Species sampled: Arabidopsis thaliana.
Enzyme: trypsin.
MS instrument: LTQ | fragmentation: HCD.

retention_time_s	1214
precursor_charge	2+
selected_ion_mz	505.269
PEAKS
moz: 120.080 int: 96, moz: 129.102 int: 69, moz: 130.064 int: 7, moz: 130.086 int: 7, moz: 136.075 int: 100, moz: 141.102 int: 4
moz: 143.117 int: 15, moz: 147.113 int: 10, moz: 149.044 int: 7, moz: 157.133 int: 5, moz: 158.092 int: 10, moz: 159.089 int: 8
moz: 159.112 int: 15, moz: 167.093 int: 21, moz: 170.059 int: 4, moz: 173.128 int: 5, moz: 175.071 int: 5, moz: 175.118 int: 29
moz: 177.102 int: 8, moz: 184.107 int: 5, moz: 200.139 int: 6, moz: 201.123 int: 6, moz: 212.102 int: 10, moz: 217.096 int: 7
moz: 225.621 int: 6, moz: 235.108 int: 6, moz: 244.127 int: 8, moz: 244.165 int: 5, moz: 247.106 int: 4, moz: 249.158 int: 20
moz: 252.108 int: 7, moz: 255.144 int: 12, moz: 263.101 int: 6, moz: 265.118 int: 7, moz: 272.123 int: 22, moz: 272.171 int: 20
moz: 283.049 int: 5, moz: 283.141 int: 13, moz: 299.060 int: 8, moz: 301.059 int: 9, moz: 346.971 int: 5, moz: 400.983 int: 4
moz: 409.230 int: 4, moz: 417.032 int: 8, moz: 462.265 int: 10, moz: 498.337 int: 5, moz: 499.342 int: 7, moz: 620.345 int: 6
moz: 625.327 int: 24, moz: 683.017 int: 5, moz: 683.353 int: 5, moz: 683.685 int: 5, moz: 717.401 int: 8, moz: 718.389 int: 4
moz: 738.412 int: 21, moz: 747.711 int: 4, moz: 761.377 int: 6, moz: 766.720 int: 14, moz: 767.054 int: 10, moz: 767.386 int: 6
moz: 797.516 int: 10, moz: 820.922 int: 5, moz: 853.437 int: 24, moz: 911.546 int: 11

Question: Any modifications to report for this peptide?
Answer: Yes. Modification(s): carbamidomethylation on the N-terminus.

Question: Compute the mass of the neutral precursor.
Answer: It is 1008.523 Da, since (m/z − 1.00728) × 2 gives that value.

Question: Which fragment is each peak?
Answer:
y1+ 175.118
y4+ 462.265
y5+ 625.327
y6+ 738.412
y7+ 853.437
b2+ 272.123
y1-NH3+ 158.092
a1+ 129.102
a2+ 244.127
immonium Y 136.075

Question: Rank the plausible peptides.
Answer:
1. [+57.0215]-VDIYSLSR	0.85

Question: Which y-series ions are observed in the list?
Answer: y1, y4, y5, y6 and y7.

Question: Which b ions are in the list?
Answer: b2.

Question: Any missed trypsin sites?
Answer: The peptide contains none.